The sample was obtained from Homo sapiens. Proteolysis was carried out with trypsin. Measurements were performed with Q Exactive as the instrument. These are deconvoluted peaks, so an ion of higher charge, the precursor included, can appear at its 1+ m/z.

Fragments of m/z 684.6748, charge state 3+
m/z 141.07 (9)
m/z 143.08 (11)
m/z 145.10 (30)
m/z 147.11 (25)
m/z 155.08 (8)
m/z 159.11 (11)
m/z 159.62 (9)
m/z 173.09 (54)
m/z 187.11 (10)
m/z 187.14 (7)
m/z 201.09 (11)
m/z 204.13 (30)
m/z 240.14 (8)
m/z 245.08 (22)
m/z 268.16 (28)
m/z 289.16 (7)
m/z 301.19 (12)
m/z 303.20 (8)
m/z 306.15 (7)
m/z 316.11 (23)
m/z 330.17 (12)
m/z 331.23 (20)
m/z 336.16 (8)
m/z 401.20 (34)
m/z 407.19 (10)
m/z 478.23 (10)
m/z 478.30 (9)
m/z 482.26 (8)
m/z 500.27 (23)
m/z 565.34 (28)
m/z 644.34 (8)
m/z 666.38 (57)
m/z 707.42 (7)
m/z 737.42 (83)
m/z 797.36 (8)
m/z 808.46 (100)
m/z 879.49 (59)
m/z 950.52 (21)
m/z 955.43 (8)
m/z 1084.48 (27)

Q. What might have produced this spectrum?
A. ATLDVDEAGTEAAAATSFAIK [0.99]

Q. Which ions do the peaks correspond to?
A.
143.08 internal AA
145.10 a2
147.11 y1
155.08 b2-H2O
173.09 b2
201.09 internal EA
245.08 internal DE
268.16 b3-H2O
306.15 internal SFA
316.11 internal DEA
330.17 internal TLD
331.23 y3
336.16 internal TSF
401.20 b4
478.30 y4
482.26 b5-H2O
500.27 b5
565.34 y5
666.38 y6
737.42 y7
797.36 b8-H2O
808.46 y8
879.49 y9
950.52 y10
955.43 b10-H2O
1084.48 b11-H2O

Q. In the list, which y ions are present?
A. y1, y3, y4, y5, y6, y7, y8, y9 and y10.

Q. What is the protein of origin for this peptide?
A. Kallistatin (SERPINA4, P29622), residues 366 to 386.

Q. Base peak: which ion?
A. Assignment for m/z 808.46: y8, i.e. the last 8 residues (AATSFAIK), charge 1+.

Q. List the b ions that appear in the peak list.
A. b2, b4 and b5.